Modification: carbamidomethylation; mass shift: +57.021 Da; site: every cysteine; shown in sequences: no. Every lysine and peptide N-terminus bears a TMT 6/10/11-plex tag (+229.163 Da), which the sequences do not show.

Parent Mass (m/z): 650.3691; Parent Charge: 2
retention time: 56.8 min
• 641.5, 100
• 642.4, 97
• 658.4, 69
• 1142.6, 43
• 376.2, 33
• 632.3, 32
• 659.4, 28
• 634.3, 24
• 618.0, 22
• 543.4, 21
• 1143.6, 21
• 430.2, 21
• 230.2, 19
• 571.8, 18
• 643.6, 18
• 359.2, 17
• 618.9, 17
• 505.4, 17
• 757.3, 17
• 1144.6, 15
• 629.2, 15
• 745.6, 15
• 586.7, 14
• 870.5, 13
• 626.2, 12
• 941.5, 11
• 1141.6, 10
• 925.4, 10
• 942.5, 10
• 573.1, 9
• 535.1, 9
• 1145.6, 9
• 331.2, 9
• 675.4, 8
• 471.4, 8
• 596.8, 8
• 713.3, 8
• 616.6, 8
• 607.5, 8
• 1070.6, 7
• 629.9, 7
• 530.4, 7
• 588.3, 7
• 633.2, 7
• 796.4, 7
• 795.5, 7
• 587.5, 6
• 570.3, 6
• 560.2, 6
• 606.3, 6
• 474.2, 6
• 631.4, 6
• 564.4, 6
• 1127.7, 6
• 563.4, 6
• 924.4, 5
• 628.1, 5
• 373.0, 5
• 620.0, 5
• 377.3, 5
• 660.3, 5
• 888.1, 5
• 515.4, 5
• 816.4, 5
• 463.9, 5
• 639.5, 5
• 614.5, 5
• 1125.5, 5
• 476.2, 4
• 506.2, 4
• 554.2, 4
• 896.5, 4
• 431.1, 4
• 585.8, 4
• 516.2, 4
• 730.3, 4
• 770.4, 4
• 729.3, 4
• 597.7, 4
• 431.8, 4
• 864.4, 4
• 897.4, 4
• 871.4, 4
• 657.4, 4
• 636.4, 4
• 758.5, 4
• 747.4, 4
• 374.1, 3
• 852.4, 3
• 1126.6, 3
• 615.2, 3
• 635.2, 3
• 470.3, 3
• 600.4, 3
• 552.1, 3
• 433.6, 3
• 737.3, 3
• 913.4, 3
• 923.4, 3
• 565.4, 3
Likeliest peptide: EAIDHEK
Chance of being right: 0.99
PTMs: only the fixed ones
Monoisotopic mass: 1298.7236 Da
Error: +0.0 ppm
Explained intensity: 36%
Cleavages seen: 6 of 6
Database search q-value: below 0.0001
Protein match: Ribosomal protein S6 kinase alpha-1 (RPS6KA1, Q15418)
Precursor neutral mass: 1298.724 Da
Order not fixed by the main ion series: none
Interpreted peaks: y1 at 376.2; y2 at 505.4; y4 at 757.3; y5 at 870.5; y6 at 941.5; y6²⁺ at 471.4; b1 at 359.2; b2 at 430.2; b3 at 543.4; b4 at 658.4; b5 at 795.5; b6 at 924.4; y5-H2O at 852.4; y6-H2O at 923.4; a1 at 331.2; a3 at 515.4; precursor-H2O²⁺ at 641.5; y1+i at 377.3; b2+i at 431.1; y2+i at 506.2; b4+i at 659.4; y4+i at 758.5; y5+i at 871.4

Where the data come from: Taxon: Homo sapiens. Protease for the digest: trypsin. The mass spectrometer used was Orbitrap Fusion, with CID as the fragmentation method. The fragment scans are low resolution (about ±0.5 m/z).